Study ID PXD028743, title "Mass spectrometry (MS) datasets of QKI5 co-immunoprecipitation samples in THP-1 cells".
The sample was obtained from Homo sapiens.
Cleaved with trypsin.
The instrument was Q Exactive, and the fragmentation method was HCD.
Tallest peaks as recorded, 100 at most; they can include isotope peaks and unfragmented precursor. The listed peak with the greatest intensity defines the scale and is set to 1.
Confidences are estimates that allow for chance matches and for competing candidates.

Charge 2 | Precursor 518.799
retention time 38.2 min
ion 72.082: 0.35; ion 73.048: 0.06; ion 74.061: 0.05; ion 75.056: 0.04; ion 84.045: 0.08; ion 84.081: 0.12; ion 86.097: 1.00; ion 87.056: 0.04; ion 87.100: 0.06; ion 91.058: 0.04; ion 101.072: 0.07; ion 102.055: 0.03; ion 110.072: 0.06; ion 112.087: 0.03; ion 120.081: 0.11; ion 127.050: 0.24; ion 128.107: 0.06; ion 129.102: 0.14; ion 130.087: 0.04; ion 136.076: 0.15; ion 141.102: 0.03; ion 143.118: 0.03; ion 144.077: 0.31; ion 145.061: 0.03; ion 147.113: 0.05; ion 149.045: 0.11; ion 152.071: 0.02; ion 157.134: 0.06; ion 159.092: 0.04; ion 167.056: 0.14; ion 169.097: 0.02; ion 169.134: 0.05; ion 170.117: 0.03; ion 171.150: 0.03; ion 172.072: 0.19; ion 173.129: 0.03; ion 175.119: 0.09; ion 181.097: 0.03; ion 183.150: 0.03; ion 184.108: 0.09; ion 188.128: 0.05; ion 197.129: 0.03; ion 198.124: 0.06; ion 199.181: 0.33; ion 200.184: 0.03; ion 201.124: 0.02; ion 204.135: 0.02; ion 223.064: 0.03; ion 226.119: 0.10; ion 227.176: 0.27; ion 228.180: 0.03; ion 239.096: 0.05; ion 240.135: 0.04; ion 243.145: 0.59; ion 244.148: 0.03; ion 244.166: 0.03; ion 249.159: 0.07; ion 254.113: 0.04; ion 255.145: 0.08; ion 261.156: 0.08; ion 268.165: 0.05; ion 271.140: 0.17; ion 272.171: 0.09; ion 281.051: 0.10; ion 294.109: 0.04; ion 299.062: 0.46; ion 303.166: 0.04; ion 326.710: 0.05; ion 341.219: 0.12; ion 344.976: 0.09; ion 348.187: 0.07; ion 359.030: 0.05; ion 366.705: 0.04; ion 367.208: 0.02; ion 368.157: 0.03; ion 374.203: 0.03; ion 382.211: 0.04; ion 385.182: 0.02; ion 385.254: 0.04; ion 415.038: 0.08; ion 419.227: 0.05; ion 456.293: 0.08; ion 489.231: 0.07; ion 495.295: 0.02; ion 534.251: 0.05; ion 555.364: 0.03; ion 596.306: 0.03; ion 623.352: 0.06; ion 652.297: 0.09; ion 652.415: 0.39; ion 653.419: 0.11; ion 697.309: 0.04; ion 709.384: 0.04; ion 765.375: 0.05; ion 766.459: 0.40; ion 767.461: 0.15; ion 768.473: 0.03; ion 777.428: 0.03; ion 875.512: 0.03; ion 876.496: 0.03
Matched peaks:
y1 +R	175.119
y2 +P	272.171
y3 +L	385.254
y4 +A	456.293
y5 +V	555.364
y6 +P	652.415
y6 2+	326.710
y7 +N	766.459
b1 +(cam)-N	172.072
b2 +V	271.140
b3 +N	385.182
y2-NH3	255.145
b2-NH3	254.113
b3-NH3	368.157
a1	144.077
a2	243.145
int PV-CO	169.134
int PV	197.129
int PVA	268.165
int NPVA	382.211
V immonium	72.082
L/I immonium	86.097
N immonium	87.056
R-NH3 immonium	112.087
L/I immonium iso1	87.100
a2 iso1	244.148
y6 iso1	653.419
y7 iso1	767.461
Suggested sequence: (cam)-NVNPVALPR 0.75; none of these 0.25
Observed mass: 1035.583 Da